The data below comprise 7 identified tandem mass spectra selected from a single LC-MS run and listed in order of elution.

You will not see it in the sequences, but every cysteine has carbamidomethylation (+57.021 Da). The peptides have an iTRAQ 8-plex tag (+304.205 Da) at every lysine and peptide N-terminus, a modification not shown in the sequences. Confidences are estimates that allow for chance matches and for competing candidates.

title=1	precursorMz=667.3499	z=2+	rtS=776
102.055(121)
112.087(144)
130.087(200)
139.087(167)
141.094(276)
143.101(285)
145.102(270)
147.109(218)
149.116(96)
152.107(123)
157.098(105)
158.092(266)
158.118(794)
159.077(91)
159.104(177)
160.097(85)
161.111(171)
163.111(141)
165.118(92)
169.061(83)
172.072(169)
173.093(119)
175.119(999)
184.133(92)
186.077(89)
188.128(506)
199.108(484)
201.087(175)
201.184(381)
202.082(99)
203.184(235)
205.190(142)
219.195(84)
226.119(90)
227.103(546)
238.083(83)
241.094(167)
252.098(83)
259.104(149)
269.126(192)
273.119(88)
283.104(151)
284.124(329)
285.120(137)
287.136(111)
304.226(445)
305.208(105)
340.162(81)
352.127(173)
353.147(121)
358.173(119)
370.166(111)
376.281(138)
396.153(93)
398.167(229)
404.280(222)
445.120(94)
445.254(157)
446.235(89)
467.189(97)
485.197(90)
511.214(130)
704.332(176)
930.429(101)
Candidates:
- VPEGNSAAER [fairly high]
Fragment annotation:
  175.119 y1+
  446.235 y4+
  704.332 y7+
  930.429 y9+
  404.280 b1+
  158.092 y1-NH3+
  287.136 y2-NH3+
  358.173 y3-NH3+
  376.281 a1+
  102.055 imm. E
  112.087 imm. R-NH3
  305.208 whole tag

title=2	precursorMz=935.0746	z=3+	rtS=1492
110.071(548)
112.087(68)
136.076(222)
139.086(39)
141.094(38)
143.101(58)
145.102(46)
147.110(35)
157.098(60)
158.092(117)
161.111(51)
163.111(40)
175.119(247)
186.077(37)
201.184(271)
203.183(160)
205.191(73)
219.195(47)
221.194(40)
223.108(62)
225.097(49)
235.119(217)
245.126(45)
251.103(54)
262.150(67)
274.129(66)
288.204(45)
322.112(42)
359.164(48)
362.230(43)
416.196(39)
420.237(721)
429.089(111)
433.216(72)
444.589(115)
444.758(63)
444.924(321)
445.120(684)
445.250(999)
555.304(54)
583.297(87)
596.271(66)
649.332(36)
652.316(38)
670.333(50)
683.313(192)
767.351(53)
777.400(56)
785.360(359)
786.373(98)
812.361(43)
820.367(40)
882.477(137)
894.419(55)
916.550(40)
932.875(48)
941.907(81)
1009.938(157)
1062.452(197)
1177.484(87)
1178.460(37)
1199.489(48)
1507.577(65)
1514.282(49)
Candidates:
- DYSDHPSGGSYRDSYESYGNSR [high]
Fragment annotation:
  175.119 y1+
  262.150 y2+
  433.216 y4+
  596.271 y5+
  683.313 y6+
  812.361 y7+
  1062.452 y9+
  1177.484 y10+
  1009.938 y18++
  420.237 b1+
  583.297 b2+
  670.333 b3+
  785.360 b4+
  158.092 y1-NH3+
  245.126 y2-NH3+
  359.164 y3-NH3+
  416.196 y4-NH3+
  932.875 y17-NH3++
  652.316 b3-H2O+
  767.351 b4-H2O+
  555.304 a2+
  223.108 int YS-CO
  235.119 int HP
  251.103 int YS
  110.071 imm. H
  112.087 imm. R-NH3
  136.076 imm. Y
  786.373 b4+ isotope

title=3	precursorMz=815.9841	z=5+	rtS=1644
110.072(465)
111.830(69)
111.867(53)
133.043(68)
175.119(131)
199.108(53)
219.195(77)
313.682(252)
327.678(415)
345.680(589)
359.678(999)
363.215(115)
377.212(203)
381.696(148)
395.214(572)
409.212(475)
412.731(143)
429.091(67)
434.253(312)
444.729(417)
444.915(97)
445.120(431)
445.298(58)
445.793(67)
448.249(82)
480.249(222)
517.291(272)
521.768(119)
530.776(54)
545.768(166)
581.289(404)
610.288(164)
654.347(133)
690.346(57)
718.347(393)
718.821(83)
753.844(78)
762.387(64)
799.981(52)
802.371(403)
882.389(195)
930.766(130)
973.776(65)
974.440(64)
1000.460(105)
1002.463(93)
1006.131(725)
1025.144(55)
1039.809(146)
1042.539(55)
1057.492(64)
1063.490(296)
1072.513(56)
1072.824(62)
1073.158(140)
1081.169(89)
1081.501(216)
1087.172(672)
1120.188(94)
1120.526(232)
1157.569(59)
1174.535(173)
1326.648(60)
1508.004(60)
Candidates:
- EM[Oxidation]HVAATPETNARPSETAVCPASEEAAGETGGSRER [fairly high]
Fragment annotation:
  175.119 y1+
  762.387 y7+
  381.696 y7++
  545.768 y11++
  610.288 y12++
  753.844 y15++
  802.371 y16++
  882.389 y17++
  1174.535 y23++
  930.766 y27+++
  973.776 y28+++
  1006.131 y29+++
  1039.809 y30+++
  1063.490 y31+++
  1087.172 y32+++
  1120.188 y33+++
  434.253 b1+
  581.289 b2+
  718.347 b3+
  359.678 b3++
  409.212 b4++
  444.729 b5++
  480.249 b6++
  530.776 b7++
  1002.463 y10-NH3+
  1072.513 y11-H2O+
  517.291 b2-CH4SO+
  654.347 b3-CH4SO+
  1042.539 b7-H2O+
  521.768 b7-H2O++
  690.346 a3+
  199.108 int TP
  110.072 imm. H
  133.043 imm. C(cam)
  1120.526 y33+++ isotope

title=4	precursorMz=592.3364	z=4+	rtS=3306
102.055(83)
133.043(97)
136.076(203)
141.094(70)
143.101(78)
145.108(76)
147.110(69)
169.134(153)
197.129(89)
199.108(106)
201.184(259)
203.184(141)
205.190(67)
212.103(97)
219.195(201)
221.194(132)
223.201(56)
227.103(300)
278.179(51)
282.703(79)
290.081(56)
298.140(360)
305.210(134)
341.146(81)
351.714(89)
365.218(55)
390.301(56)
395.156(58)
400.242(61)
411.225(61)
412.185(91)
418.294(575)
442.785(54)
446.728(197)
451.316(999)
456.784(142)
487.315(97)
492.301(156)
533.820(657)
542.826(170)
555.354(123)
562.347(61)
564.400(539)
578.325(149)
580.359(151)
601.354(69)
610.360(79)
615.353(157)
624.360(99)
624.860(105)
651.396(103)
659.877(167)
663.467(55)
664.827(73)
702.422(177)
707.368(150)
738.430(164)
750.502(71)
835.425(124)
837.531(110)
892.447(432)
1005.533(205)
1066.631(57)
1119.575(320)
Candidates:
- LCEQGINPEALSSVIK [high]
Fragment annotation:
  451.316 y1+
  564.400 y2+
  282.703 y2++
  663.467 y3+
  750.502 y4+
  837.531 y5+
  418.294 b1+
  578.325 b2+
  707.368 b3+
  835.425 b4+
  892.447 b5+
  1005.533 b6+
  1119.575 b7+
  390.301 a1+
  199.108 int PE-CO
  212.103 int NP
  227.103 int PE
  290.081 int CE
  298.140 int PEA
  341.146 int NPE
  411.225 int PEAL
  412.185 int NPEA
  102.055 imm. E
  133.043 imm. C(cam)
  305.210 whole tag

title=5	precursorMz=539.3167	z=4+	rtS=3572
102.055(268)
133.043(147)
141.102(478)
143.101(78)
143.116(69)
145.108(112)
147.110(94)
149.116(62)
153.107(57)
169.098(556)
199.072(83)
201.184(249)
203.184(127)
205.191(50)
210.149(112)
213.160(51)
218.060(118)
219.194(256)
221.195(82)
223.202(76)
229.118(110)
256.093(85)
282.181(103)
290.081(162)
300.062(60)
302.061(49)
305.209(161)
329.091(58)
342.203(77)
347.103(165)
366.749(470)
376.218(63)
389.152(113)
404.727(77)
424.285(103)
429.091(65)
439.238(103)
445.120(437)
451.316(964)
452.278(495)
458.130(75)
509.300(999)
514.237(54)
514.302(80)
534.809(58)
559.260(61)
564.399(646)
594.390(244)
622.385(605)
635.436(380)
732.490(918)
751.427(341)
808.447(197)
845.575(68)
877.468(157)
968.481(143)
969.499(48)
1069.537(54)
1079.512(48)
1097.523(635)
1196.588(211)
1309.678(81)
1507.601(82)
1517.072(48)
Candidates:
- FGLEGCEVLIPALK [high]
Fragment annotation:
  451.316 y1+
  564.399 y2+
  635.436 y3+
  732.490 y4+
  366.749 y4++
  845.575 y5+
  452.278 b1+
  509.300 b2+
  622.385 b3+
  751.427 b4+
  808.447 b5+
  968.481 b6+
  1097.523 b7+
  1196.588 b8+
  1309.678 b9+
  1079.512 b7-H2O+
  424.285 a1+
  594.390 a3+
  1069.537 a7+
  534.809 parent-H2O++++
  141.102 int PA-CO
  169.098 int PA
  213.160 int VL
  218.060 int GC
  229.118 int EV
  282.181 int IPA
  290.081 int CE
  329.091 int EGC-H2O
  342.203 int EVL
  347.103 int EGC
  389.152 int CEV
  102.055 imm. E
  133.043 imm. C(cam)
  305.209 whole tag
  969.499 b6+ isotope

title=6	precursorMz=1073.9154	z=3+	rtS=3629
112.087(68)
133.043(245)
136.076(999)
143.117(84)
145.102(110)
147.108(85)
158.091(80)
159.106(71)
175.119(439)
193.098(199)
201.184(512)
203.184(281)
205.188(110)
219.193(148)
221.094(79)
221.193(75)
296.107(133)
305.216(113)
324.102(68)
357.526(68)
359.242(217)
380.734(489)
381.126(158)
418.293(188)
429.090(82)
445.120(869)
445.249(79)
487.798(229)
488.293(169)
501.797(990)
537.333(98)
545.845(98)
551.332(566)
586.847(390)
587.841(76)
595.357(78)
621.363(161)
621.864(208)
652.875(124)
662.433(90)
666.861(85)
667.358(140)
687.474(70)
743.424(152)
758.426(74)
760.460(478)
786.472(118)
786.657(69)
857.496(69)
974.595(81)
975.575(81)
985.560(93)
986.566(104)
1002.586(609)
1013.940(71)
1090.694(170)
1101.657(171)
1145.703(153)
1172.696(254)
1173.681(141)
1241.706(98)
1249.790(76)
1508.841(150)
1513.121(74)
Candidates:
- IRADIEVACYGYEGIDAVKEALR [fairly high]
Fragment annotation:
  175.119 y1+
  359.242 y3+
  1090.694 y7+
  545.845 y7++
  418.293 b1+
  760.460 b4+
  380.734 b4++
  1002.586 b6+
  501.797 b6++
  1101.657 b7+
  551.332 b7++
  1172.696 b8+
  586.847 b8++
  666.861 b9++
  158.091 y1-NH3+
  537.333 y7-NH3++
  743.424 b4-NH3+
  985.560 b6-NH3+
  974.595 a6+
  193.098 int YG-CO
  221.094 int YG
  296.107 int CY-CO
  324.102 int CY
  381.126 int CYG
  112.087 imm. R-NH3
  133.043 imm. C(cam)
  136.076 imm. Y
  305.216 whole tag
  986.566 b6-NH3+ isotope
  1173.681 b8+ isotope

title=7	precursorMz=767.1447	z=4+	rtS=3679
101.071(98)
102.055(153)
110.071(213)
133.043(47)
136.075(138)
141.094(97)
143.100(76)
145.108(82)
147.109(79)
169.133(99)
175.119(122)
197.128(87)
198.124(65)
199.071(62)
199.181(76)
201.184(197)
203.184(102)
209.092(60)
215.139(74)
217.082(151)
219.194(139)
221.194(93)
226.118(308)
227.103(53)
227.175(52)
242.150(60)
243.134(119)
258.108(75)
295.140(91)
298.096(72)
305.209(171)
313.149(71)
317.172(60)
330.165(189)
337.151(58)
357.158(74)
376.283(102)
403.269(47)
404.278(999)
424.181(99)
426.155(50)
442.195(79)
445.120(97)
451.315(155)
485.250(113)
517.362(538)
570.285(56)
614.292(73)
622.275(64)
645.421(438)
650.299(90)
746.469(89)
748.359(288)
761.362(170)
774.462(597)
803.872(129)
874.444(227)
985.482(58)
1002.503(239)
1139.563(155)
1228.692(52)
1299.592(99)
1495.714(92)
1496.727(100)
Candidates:
- VIQEPQSELLEPVCHQLFEFYR [high]
Fragment annotation:
  175.119 y1+
  485.250 y3+
  614.292 y4+
  761.362 y5+
  874.444 y6+
  1002.503 y7+
  1139.563 y8+
  570.285 y8++
  1299.592 y9+
  650.299 y9++
  1495.714 y11+
  748.359 y11++
  404.278 b1+
  517.362 b2+
  645.421 b3+
  774.462 b4+
  985.482 y7-NH3+
  803.872 y12-H2O++
  376.283 a1+
  746.469 a4+
  169.133 int PV-CO
  197.128 int PV
  198.124 int PQ-CO
  199.071 int SE-H2O
  199.181 int LL-CO
  209.092 int EP-H2O
  215.139 int EL-CO
  217.082 int SE
  226.118 int PQ
  227.103 int EP
  227.175 int LL
  242.150 int IQ
  243.134 int EL
  258.108 int QE
  295.140 int PQS-H2O
  298.096 int CH
  313.149 int PQS
  330.165 int SEL
  357.158 int PVC
  424.181 int FEF
  426.155 int CHQ
  442.195 int EPQS
  622.275 int PVCHQ
  101.071 imm. Q
  102.055 imm. E
  110.071 imm. H
  133.043 imm. C(cam)
  136.075 imm. Y
  305.209 whole tag
  1496.727 y11+ isotope

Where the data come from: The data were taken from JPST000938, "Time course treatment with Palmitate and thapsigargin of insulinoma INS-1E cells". organism=Rattus rattus. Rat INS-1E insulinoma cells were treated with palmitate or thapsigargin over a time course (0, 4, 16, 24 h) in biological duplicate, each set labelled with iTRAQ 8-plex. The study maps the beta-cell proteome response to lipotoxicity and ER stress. Experimental condition: material: INS-1E insulinoma cells; strain: INS-1E. Digestion was done with trypsin. Instrument: LTQ Orbitrap Velos (fragmentation by HCD).